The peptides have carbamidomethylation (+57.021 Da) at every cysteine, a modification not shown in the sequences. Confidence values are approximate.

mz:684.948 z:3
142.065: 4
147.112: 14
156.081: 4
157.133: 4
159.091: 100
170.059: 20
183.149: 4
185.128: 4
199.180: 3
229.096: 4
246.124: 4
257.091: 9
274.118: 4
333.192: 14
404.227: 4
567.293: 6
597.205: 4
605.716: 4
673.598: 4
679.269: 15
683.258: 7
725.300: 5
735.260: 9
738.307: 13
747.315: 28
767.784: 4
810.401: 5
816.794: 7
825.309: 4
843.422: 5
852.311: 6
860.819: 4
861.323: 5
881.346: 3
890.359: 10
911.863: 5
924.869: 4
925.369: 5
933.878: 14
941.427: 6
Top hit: WSNGDPVTAEDFEYAWK plus a calcium ion in place of two protons (+37.947 Da), site not determined (40%)
Measured neutral mass: 2051.822 Da
Interpreted peaks:
147.11	y1
333.19	y2
404.23	y3
567.29	y4
747.32	y12++
890.36	y15++
933.88	y16++
274.12	b2
924.87	y16-H2O++
925.37	y16-NH3++
246.12	a2
679.27	p-NH3+++
159.09	W immonium

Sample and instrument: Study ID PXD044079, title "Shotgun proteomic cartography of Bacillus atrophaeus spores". Organism: Bacillus atrophaeus ATCC 9372. Proteins were proteolysed with trypsin. Which instrument? Q Exactive HF.